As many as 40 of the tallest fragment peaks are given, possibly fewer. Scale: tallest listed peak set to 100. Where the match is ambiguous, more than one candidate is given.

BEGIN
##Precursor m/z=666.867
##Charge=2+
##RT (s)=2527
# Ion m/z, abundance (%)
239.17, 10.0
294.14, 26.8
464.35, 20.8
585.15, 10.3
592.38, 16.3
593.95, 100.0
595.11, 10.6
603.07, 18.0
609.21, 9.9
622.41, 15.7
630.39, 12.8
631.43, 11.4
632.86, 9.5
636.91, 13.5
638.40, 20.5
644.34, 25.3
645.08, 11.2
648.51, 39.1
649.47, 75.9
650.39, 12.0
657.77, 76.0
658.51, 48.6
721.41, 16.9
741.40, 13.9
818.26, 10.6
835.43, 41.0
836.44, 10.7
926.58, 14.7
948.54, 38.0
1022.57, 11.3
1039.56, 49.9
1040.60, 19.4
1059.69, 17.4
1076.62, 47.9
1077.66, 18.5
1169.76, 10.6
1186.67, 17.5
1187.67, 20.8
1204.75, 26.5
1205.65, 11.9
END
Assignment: KQQLNEQGIFK - 0.99
Elemental formula: C59H97N17O18; Backbone bonds with an ion: 10 of 10; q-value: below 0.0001; Protein match: Peptide methionine sulfoxide reductase MsrA 2 (msrA2, P65445); Neutral mass: 1331.719 Da; Order not fixed by the main ion series: none
Labelled peaks:
239.17  b(2)-H2O
294.14  y(2)
464.35  y(4)
592.38  y(5)
593.95  b(10)²⁺ or y(10)-H2O²⁺
603.07  y(10)²⁺
657.77  precursor-H2O²⁺
721.41  y(6)
741.40  b(6)
835.43  y(7)
836.44  y(7) isotope
926.58  b(8)
948.54  y(8)
1022.57  b(9)-NH3
1039.56  b(9)
1040.60  b(9) isotope
1076.62  y(9)
1077.66  y(9) isotope
1186.67  b(10)
1187.67  y(10)-NH3
1204.75  y(10)
1205.65  y(10) isotope

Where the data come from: Sample organism: Staphylococcus aureus subsp. aureus str. Newman. The proteins underwent trypsin digestion. Fragment ions were generated by CID. Fragments were measured at unit resolution, so match them within 0.5 m/z.